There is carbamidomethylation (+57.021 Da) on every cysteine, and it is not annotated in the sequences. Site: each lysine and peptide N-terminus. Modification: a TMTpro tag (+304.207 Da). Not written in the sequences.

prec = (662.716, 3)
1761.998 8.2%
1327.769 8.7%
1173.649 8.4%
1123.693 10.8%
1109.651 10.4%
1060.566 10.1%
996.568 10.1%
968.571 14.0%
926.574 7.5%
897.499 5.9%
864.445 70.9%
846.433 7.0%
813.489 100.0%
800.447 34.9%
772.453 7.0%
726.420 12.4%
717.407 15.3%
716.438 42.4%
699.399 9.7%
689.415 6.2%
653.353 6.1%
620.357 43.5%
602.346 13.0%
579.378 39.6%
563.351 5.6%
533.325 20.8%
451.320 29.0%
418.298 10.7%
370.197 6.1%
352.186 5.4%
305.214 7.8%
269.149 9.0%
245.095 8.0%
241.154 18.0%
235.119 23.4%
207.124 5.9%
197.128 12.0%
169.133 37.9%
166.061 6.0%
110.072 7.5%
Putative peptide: IDSPM(ox)PVIPHQK [high]
Calculated mass: 1985.1265 Da
Matched intensity: 84%
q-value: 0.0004
Species: Python bivittatus
Fragment annotation:
y4 813.489
b5 864.445
b3 620.357
y3 716.438
y2 579.378
internal PV-CO 169.133
b5-CH4SO 800.447
y1 451.320
internal PH 235.119
b2 533.325
b4 717.407
b3-H2O 602.346
internal PV 197.128
b1 418.298
b8-CH4SO 1109.651
b7 1060.566
b7-CH4SO 996.568
b4-H2O 699.399
b8 1173.649
internal PM(ox) 245.095
intact tag 305.214
y5 926.574
H immonium 110.072
b5-H2O 846.433
a4 689.415
b6-CH4SO 897.499
internal PH-CO 207.124

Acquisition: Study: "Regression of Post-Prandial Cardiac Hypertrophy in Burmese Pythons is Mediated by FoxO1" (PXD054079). Sample organism: Python bivittatus. Conditions of this sample: material: heart ventricle tissue; mixed: pooled feeding timepoints (TMT multiplex). Proteolytic enzyme: trypsin. Instrument | Q Exactive HF-X. Multiply charged fragments may be listed at their singly charged m/z, since the data were charge-deconvoluted.